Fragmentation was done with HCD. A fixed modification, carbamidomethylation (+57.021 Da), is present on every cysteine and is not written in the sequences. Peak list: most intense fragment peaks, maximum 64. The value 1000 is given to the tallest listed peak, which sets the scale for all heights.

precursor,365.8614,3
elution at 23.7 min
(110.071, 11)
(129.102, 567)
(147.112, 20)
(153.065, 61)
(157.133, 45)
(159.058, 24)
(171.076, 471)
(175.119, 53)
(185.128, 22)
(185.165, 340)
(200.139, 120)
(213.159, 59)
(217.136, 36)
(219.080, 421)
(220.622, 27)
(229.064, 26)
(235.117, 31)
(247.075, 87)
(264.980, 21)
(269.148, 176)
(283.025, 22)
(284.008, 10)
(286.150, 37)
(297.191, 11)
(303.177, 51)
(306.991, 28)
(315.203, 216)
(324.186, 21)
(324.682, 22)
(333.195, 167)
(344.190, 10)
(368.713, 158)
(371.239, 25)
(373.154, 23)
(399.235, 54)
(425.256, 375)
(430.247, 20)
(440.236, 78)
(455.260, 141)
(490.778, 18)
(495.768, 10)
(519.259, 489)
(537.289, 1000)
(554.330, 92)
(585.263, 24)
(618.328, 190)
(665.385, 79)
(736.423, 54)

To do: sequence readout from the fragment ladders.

Taking the precursor at m/z 365.8614 with its charge of 3+, we get a neutral mass of 1094.562 Da.

y ladder (C-terminus first), start = water + proton (19.018):
y1 175.119: +156.101 = R
y2 303.177: +128.058 = Q
y3 440.236: +137.059 = H
y4 537.289: +97.053 = P
y5 665.385: +128.096 = K
y6 736.423: +71.038 = A
Gap from the last y ion to MH+: 359.15 = a gap of unknown composition

Putting the steps together: [359.15]AKPHQR. This is not a full sequence.

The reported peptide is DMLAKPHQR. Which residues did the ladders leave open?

359.15 = DML (calculated 359.151)
Calculated mass 1094.565 Da; observed 1094.562 Da.

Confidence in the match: 99%
Peak annotations:
| m/z | ion |
|---|---|
| 110.071 | imm. H |
| 157.133 | internal-LA-CO |
| 175.119 | y1 |
| 185.128 | internal-LA |
| 200.139 | internal-AK |
| 219.080 | a2 |
| 220.622 | y3++ |
| 229.064 | b2-H2O |
| 235.117 | internal-PH |
| 247.075 | b2 |
| 269.148 | y4++ |
| 286.150 | y2-NH3 |
| 297.191 | internal-AKP |
| 303.177 | y2 |
| 324.682 | y5-NH3++ |
| 333.195 | y5++ |
| 368.713 | y6++ |
| 425.256 | y7++ |
| 440.236 | y3 |
| 490.778 | y8++ |
| 537.289 | y4 |
| 665.385 | y5 |
| 736.423 | y6 |